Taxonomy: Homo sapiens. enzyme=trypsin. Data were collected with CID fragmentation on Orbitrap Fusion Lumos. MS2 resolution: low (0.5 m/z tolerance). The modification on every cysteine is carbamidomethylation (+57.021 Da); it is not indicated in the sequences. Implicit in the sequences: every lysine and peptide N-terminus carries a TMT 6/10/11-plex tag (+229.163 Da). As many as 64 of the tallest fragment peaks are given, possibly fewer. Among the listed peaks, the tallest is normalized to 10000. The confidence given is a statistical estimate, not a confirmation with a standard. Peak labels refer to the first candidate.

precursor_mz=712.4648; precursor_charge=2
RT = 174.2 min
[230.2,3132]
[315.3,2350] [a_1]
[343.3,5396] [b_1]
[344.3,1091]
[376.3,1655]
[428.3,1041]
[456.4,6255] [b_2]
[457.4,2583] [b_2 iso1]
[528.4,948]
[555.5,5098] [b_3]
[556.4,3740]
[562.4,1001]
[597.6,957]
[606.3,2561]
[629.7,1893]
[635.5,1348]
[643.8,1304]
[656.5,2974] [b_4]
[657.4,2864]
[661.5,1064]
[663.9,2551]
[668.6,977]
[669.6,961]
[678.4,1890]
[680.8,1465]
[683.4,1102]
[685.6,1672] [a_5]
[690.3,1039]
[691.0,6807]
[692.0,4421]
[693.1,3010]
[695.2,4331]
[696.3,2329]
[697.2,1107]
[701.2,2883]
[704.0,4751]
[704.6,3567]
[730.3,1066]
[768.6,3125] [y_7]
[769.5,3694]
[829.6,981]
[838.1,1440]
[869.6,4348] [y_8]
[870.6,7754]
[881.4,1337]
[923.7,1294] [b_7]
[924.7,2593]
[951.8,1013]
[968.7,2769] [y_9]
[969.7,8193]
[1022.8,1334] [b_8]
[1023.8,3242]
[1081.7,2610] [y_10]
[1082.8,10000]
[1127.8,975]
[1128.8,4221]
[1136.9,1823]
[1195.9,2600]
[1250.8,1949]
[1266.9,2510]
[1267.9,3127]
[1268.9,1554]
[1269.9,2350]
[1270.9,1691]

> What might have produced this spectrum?
LLVTGPLVLNR (99%)

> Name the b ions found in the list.
b1, b2, b3, b4, b7 and b8.